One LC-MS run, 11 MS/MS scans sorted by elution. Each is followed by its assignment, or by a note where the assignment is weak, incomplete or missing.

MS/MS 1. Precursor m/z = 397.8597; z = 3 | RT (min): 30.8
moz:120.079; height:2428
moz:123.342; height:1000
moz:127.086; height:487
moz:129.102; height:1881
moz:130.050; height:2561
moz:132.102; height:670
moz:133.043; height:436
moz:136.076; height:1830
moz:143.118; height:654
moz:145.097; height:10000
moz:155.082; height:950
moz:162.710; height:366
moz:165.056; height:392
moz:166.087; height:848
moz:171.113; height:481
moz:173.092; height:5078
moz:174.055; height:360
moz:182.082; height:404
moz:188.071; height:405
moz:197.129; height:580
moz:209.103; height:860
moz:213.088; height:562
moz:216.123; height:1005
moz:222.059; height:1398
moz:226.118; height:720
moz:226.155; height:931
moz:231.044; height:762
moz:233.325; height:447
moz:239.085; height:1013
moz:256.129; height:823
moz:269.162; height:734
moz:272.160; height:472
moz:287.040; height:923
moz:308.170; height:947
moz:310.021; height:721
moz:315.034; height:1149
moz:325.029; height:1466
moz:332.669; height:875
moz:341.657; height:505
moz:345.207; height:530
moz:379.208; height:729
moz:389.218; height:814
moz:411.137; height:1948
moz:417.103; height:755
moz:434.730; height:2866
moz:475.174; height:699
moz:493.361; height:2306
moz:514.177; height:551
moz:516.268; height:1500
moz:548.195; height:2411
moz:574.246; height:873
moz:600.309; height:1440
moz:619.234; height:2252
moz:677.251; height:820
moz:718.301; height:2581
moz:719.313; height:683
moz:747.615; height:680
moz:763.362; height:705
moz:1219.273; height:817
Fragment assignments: nothing assigned
First choice: unknown

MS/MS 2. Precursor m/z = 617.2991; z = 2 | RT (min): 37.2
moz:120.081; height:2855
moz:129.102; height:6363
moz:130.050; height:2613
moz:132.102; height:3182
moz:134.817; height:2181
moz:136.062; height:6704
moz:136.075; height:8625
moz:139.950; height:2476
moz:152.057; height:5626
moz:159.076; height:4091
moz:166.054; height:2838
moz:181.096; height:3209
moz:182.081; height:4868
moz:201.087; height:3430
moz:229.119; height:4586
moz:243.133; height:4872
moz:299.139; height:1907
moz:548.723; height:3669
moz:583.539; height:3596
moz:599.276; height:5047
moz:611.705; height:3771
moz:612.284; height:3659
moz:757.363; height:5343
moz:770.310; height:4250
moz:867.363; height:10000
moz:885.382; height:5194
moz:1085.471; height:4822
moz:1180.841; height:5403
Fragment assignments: nothing assigned
First choice: no confident match

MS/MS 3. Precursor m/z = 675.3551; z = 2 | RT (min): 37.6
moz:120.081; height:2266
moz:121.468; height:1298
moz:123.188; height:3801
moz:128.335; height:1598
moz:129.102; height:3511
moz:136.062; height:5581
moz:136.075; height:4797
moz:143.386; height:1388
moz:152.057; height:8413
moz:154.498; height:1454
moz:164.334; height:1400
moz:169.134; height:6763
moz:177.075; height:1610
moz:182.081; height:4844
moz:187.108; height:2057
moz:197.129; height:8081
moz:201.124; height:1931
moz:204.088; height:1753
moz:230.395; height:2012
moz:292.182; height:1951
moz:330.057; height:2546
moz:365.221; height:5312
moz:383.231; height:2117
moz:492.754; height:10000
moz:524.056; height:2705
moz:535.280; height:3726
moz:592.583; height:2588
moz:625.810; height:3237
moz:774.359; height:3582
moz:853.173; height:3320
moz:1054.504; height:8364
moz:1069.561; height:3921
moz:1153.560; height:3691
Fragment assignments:
- y1+ +Y, 182.081
- y9+, 1054.504
- y10+ +V, 1153.560
- y11++ +P, 625.810
- b2+ +VP, 197.129
- b4+ +VS, 383.231
- b10+, 1069.561
- b10++, 535.280
- b4-H2O+, 365.221
- a2+, 169.134
- internal VS, 187.108
- immonium Y, 136.075
First choice: VPVSVQTKDDVY (very strong)
Modified residues: none
Elemental formula: C60H96N14O21
Theoretical neutral mass: 1348.6874 Da
Precursor error: +6.1 ppm
Cleavages seen: 6 of 11

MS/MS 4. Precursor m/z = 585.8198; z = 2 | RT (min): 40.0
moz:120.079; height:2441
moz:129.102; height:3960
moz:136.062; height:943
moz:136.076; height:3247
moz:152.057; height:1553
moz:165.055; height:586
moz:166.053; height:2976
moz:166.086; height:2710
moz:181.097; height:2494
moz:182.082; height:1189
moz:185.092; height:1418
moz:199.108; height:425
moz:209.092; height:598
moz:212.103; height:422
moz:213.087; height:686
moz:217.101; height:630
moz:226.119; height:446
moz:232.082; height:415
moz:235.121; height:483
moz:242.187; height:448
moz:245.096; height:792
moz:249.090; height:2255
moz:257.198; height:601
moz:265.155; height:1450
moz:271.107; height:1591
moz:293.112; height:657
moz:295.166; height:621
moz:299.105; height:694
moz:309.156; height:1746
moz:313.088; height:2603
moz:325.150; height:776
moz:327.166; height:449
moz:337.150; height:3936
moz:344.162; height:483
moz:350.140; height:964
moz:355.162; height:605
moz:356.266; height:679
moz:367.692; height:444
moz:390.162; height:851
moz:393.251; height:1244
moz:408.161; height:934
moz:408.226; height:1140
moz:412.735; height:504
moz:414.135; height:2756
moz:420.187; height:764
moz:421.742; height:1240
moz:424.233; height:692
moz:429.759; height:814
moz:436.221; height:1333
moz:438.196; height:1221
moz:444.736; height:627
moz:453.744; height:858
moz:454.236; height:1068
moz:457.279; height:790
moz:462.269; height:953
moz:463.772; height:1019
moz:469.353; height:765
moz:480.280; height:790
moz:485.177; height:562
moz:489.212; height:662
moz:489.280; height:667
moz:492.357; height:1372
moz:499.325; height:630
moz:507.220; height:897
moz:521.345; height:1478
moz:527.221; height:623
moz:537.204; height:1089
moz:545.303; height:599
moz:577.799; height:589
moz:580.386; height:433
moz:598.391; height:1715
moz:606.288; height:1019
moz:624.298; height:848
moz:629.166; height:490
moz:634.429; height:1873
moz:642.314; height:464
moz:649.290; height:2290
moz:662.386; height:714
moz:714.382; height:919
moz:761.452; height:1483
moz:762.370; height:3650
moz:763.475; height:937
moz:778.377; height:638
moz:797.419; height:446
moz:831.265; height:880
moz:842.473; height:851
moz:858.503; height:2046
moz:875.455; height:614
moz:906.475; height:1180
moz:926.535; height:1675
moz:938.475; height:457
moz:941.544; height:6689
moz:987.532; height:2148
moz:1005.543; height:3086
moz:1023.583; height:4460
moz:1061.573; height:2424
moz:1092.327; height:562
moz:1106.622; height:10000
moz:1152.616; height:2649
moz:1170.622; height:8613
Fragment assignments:
- y1+ +F, 166.086
- y2+ +V, 265.155
- y3+ +K, 393.251
- y4+ +K, 521.345
- y5+ +I, 634.429
- y6+ +E, 763.475
- y7+ +Y, 926.535
- y7++, 463.772
- y8+ +P, 1023.583
- b2+ +M(+15.99)P, 245.096
- b3+ +Y, 408.161
- b4+ +E, 537.204
- b6+ +IK, 778.377
- b7+ +K, 906.475
- b7++, 453.744
- b8+ +V, 1005.543
- b2-CH4SO+, 181.097
- b3-CH4SO+, 344.162
- b6-CH4SO+, 714.382
- b7-CH4SO+, 842.473
- b7-H2O++, 444.736
- b8-CH4SO+, 941.544
- b8-H2O+, 987.532
- a2+, 217.101
- precursor+, 1170.622
- internal KKV, 356.266
- internal IKKV, 469.353
- internal EIKK, 499.325
- immonium F, 120.079
- immonium Y, 136.076
First choice: M(+15.99)PYEIKKVF (very strong)
Modified residues: oxidation on M1
Elemental formula: C56H87N11O14S
Theoretical neutral mass: 1169.6155 Da
Precursor error: +8.2 ppm
Cleavages seen: 8 of 8

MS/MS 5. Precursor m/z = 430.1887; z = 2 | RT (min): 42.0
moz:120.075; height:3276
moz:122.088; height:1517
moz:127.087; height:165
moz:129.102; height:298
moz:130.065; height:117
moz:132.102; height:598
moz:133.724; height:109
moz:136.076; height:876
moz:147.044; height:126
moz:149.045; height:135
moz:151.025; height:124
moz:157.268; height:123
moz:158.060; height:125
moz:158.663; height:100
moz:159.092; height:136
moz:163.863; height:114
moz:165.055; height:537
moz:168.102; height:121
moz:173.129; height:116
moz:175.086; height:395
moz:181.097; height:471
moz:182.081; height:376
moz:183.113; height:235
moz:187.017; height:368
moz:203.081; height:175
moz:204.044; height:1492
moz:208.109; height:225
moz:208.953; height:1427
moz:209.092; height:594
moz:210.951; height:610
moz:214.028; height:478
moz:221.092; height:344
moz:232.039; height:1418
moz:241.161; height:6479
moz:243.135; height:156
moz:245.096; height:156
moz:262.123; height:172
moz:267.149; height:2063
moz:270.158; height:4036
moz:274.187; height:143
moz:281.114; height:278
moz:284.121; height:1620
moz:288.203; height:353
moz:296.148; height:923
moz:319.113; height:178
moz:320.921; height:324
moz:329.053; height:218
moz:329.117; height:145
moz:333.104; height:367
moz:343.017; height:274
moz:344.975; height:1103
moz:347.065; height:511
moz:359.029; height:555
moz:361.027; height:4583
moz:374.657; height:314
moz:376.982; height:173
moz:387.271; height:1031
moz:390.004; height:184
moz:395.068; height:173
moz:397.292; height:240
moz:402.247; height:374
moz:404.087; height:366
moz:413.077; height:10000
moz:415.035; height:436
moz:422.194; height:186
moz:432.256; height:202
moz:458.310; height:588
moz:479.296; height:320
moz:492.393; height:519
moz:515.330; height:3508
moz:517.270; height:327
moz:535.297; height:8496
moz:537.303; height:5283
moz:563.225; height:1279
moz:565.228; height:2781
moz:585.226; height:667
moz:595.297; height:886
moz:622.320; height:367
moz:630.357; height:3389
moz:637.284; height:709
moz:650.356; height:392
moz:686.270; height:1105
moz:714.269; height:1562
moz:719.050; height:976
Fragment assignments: nothing assigned
First choice: no confident match

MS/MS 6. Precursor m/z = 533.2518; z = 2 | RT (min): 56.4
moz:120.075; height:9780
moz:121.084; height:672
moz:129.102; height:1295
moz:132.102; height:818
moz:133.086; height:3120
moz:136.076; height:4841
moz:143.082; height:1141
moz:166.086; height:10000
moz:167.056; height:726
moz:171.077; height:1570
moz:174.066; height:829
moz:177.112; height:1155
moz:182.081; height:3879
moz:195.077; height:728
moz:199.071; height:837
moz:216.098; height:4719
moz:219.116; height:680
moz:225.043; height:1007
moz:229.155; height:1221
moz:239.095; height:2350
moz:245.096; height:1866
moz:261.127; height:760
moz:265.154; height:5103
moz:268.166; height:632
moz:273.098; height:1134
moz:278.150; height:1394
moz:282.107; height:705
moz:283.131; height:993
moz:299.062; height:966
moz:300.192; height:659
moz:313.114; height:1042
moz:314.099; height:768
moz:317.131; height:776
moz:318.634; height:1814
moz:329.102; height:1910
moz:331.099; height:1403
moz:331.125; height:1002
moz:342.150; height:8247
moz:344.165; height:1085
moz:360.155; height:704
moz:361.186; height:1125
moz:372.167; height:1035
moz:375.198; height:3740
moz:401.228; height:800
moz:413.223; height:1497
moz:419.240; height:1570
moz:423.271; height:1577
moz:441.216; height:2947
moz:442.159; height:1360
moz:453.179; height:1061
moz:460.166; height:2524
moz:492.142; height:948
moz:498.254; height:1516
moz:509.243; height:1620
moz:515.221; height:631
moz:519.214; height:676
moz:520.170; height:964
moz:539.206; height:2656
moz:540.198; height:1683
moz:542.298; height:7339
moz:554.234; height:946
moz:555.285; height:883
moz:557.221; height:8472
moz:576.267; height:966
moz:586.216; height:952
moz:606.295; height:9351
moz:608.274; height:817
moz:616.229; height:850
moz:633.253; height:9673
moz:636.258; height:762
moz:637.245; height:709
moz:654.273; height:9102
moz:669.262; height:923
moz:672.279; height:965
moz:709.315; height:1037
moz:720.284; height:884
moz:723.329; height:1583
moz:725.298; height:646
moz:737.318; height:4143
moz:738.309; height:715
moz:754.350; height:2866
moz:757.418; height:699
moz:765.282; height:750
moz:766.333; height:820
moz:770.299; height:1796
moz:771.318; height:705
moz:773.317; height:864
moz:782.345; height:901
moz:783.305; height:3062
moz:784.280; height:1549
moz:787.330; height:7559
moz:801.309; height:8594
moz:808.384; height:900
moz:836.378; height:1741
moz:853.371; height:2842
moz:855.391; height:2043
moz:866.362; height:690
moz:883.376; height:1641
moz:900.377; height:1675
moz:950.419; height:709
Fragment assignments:
- y1+ +F, 166.086
- b2+ +IM(+15.99), 261.127
- b4+ +EE, 519.214
- b5+ +N, 633.253
- b7+ +PG, 787.330
- b5-NH3+, 616.229
- b7-CH4SO+, 723.329
- b7-NH3+, 770.299
First choice: IM(+15.99)EENPGIF (moderate)
Apparently also in the isolation window: NTDEPPM(+15.99)VF/2 at m/z 533.23, with b2+ 216.098, y2+ 265.154, b3+ 331.125, b4+ 460.166, y4+ 509.243, b5+ 557.221, y5+ 606.295, b6+ 654.273, b7+ 801.309, b8+ 900.377

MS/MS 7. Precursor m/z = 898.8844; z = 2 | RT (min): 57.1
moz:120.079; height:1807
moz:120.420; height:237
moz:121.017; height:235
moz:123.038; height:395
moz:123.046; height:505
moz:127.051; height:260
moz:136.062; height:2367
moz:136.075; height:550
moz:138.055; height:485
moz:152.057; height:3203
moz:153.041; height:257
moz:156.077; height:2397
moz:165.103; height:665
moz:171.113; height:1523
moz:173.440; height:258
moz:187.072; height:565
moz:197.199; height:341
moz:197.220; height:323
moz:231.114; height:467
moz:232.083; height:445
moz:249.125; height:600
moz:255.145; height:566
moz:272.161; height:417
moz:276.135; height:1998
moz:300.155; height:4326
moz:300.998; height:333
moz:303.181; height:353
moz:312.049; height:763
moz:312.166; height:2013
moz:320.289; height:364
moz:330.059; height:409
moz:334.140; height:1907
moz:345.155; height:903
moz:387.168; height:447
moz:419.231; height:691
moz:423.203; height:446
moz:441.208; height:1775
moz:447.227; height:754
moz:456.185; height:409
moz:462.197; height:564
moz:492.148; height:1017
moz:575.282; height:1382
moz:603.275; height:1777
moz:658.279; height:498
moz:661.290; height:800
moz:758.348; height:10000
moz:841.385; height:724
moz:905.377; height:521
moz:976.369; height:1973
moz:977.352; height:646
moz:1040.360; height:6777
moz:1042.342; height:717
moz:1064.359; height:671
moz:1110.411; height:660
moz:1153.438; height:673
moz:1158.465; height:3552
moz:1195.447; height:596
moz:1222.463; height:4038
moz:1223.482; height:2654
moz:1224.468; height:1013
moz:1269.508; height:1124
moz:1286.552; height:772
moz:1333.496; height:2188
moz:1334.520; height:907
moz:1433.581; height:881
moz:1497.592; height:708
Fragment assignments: nothing assigned
First choice: unknown

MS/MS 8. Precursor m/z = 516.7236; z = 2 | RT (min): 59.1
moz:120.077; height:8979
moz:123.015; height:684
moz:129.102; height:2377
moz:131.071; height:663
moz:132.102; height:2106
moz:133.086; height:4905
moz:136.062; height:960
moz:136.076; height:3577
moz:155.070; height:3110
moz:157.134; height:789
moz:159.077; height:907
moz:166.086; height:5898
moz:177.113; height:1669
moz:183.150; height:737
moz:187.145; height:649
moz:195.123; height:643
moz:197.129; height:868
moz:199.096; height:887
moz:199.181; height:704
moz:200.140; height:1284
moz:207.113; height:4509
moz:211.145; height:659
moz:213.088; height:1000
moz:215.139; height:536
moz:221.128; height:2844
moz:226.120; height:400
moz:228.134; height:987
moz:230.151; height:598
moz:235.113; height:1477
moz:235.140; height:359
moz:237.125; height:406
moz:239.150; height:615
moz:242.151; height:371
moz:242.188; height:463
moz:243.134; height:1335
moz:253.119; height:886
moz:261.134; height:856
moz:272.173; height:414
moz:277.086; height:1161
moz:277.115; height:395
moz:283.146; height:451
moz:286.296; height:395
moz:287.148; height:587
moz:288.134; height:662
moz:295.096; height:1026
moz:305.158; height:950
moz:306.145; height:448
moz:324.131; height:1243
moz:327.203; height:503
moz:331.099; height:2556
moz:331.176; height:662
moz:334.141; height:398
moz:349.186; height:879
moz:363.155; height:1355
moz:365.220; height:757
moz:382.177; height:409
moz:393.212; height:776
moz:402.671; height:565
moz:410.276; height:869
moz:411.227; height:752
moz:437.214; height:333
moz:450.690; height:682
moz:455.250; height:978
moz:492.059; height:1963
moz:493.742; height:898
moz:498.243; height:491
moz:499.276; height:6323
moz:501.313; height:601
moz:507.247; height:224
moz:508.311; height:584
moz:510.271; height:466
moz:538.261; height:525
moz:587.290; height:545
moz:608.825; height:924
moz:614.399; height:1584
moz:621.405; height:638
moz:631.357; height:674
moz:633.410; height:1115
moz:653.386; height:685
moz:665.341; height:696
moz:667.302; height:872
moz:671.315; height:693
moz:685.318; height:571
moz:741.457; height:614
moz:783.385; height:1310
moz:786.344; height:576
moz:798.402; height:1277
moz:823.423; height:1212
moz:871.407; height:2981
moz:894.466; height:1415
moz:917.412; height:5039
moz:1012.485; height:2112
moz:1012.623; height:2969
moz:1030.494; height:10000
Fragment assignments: nothing assigned
First choice: no peptide assigned

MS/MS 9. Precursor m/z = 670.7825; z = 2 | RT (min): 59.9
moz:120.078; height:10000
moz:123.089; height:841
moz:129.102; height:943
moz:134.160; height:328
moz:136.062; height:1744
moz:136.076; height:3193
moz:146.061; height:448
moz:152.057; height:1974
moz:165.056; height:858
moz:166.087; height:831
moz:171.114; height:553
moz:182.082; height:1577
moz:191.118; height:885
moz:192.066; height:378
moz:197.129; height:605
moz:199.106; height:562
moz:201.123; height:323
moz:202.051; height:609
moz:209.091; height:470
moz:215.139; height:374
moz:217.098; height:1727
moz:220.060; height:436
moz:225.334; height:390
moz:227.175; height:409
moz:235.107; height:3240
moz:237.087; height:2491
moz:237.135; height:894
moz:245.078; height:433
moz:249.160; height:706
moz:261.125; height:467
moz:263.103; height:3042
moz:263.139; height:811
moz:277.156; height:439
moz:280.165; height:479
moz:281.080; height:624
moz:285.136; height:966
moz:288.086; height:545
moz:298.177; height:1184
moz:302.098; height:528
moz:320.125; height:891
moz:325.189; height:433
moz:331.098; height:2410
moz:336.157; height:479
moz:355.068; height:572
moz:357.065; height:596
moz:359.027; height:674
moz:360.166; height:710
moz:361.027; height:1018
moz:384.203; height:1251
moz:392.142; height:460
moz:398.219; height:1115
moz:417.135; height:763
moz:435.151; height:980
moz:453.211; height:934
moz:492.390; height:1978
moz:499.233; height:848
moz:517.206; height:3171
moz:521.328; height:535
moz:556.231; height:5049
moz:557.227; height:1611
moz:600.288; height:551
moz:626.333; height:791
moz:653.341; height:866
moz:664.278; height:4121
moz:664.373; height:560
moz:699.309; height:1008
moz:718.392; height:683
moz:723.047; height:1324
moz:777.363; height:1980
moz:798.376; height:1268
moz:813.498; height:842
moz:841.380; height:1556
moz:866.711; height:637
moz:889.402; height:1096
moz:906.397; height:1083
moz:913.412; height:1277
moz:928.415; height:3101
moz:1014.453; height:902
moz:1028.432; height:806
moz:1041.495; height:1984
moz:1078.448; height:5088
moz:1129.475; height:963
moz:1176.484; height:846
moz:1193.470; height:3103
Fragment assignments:
- y2+ +DM(+15.99), 281.080
- y4+ +HV, 517.206
- y5+ +F, 664.278
- y6+ +I, 777.363
- y7+ +E, 906.397
- y9+ +GD, 1078.448
- y10+ +D, 1193.470
- b2+ +FD, 263.103
- b3+ +G, 320.125
- b4+ +D, 435.151
- y4-CH4SO+, 453.211
- y9-CH4SO+, 1014.453
- y10-CH4SO+, 1129.475
- b4-H2O+, 417.135
- a2+, 235.107
- internal GDE, 302.098
- internal FHV, 384.203
- internal IFH, 398.219
- internal FHVD, 499.233
- immonium F, 120.078
First choice: FDGDEIFHVDM(+15.99) (very strong)
Modified residues: oxidation on M11
Elemental formula: C59H81N13O21S
Theoretical neutral mass: 1339.5391 Da
Precursor error: +8.5 ppm
Cleavages seen: 8 of 10

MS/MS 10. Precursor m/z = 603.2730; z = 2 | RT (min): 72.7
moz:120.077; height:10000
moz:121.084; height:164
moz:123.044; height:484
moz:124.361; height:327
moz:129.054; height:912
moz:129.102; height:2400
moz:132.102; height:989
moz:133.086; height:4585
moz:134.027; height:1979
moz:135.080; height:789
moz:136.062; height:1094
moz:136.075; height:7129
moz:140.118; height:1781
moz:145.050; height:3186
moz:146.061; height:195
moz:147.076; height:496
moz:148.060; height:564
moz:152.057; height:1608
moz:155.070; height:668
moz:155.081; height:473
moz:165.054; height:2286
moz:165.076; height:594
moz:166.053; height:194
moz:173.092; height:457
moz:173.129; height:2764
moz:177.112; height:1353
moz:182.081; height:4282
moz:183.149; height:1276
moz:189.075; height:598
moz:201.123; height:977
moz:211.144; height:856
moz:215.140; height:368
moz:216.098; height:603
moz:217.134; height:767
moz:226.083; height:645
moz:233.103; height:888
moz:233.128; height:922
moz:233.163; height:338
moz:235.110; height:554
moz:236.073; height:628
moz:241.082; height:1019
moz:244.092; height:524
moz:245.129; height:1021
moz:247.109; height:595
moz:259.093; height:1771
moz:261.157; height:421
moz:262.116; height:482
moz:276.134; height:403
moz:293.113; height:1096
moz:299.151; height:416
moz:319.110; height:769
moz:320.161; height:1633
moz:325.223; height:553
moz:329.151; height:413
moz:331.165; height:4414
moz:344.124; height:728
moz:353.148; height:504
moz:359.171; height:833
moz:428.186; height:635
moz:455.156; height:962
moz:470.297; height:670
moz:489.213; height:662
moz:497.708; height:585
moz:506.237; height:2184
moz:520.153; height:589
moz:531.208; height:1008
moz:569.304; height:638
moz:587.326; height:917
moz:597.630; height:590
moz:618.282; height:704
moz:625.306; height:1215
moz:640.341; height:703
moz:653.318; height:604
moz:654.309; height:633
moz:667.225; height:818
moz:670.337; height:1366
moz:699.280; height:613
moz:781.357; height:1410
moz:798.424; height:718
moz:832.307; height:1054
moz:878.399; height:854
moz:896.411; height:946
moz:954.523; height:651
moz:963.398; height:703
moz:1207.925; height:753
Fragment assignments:
- y1+ +Y, 182.081
- b2+ +FP, 245.129
- b4+ +FN, 506.237
- b5+ +F, 653.318
- b6+ +Q, 781.357
- y2-H2O+, 293.113
- b4-NH3+, 489.213
- b7-NH3+, 878.399
- a2+, 217.134
- immonium Y, 136.075
First choice: FPFNFQNEY (strong)
Modified residues: none
Elemental formula: C59H72N12O16
Theoretical neutral mass: 1204.5189 Da
Precursor error: +10.4 ppm
Cleavages seen: 5 of 8

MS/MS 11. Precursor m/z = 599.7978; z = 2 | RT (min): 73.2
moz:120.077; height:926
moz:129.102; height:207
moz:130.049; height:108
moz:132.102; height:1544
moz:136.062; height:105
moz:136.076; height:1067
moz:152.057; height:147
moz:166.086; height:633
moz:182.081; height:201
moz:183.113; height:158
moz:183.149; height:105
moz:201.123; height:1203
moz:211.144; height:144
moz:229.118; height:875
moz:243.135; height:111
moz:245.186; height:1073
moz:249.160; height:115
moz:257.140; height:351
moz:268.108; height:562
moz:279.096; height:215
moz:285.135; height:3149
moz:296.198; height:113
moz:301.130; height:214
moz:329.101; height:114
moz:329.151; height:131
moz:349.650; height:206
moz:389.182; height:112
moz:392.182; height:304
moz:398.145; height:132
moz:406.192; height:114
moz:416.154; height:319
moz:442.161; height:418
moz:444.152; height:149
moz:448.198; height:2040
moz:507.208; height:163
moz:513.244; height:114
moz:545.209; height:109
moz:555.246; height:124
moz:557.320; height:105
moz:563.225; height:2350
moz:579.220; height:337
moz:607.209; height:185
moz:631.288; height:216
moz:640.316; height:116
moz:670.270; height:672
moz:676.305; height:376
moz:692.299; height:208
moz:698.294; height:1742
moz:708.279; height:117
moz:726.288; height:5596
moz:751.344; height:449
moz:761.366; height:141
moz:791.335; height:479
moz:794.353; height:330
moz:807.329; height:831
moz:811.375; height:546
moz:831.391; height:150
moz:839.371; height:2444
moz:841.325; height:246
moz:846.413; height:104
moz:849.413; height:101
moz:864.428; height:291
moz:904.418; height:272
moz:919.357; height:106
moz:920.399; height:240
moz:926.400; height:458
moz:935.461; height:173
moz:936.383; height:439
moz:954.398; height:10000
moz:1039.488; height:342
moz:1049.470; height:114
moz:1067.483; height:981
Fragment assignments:
- y1+ +L, 132.102
- y2+ +L, 245.186
- b2+ +FH, 285.135
- b3+ +Y, 448.198
- b4+ +D, 563.225
- b5+ +Y, 726.288
- b6+ +I, 839.371
- b7+ +D, 954.398
- b8+ +L, 1067.483
- b4-H2O+, 545.209
- b5-H2O+, 708.279
- b7-H2O+, 936.383
- b8-H2O+, 1049.470
- a2+, 257.140
- a5+, 698.294
- a6+, 811.375
- a7+, 926.400
- a8+, 1039.488
- internal ID-CO, 201.123
- internal ID, 229.118
- internal YD, 279.096
- internal HY, 301.130
- internal DYI, 392.182
- internal HYD, 416.154
- internal YDY, 442.161
- internal DYID, 507.208
- internal YDYI, 555.246
- internal HYDY, 579.220
- immonium Y, 136.076
First choice: FHYDYIDLL (very strong)
Modified residues: none
Elemental formula: C59H79N11O16
Theoretical neutral mass: 1197.5706 Da
Precursor error: +8.7 ppm
Cleavages seen: 7 of 8

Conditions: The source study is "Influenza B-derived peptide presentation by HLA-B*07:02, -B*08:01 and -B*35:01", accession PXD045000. This sample is of Homo sapiens origin. Enzyme field: none; sample not digested. The mass spectrometer was Q Exactive.